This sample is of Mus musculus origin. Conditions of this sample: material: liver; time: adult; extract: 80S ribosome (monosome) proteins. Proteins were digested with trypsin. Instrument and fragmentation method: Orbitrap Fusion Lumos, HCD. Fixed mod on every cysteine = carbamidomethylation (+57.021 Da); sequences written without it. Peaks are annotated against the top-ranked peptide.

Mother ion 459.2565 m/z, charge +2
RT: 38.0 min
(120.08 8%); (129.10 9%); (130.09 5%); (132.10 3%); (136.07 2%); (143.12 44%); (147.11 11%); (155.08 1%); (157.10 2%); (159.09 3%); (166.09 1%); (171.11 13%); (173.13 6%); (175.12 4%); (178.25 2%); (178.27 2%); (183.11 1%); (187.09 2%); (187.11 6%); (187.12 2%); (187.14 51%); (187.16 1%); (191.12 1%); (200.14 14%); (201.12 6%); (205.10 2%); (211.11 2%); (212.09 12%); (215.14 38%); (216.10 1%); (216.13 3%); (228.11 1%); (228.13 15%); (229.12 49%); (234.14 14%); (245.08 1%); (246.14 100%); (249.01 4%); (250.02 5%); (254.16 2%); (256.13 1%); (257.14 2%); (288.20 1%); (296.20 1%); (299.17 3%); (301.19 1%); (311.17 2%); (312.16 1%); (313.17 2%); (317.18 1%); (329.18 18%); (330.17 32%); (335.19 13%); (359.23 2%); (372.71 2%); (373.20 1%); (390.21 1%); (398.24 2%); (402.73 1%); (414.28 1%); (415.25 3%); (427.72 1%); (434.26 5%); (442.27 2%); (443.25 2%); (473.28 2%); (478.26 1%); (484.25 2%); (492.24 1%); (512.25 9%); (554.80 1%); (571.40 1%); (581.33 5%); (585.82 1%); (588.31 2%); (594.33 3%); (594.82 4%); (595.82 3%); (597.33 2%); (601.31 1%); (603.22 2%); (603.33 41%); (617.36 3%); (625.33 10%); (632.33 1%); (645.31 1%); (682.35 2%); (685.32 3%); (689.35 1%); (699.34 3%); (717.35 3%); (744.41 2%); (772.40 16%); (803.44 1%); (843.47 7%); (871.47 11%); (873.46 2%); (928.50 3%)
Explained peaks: a2 at 143.12 | b3 at 228.13 | y2 at 234.14 | a3 at 200.14 | b2 at 171.11 | y1 at 147.11 | y1-H2O at 129.10 | y4 at 434.26 | y1-NH3 at 130.09 | y2-H2O at 216.13 | b4 at 299.17 | b6 at 484.25 | b7 at 597.33
ID: GIGAGQISSK (99%)
Modified residues: none
Molecular formula: C38H68N12O14
Calculated monoisotopic mass: 916.4978 Da
Explained intensity: 20%
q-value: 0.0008
Source protein: Protein phosphatase 4 regulatory subunit 3C2 (Ppp4r3c2, A2ADI4)
Protein's organism: Mus musculus
Order taken from the database: G1-I2, G5-Q6